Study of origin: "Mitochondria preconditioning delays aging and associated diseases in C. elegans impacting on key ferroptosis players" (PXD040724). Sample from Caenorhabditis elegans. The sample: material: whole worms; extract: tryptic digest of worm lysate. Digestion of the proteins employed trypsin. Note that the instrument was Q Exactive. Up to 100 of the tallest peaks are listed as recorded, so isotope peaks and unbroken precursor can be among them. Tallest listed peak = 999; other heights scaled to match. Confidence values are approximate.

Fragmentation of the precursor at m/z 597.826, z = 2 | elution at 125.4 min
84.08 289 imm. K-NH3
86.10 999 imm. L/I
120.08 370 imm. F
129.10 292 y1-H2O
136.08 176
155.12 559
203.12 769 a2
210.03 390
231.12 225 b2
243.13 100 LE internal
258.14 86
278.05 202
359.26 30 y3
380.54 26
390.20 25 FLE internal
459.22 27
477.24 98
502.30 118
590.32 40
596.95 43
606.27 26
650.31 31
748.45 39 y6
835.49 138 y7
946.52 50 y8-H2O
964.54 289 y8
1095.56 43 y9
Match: VMESFLEIVK, 0.99
Chemical formula: C55H91N11O16S
Monoisotopic mass: 1193.6366 Da
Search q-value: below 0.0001
Precursor neutral mass: 1193.637 Da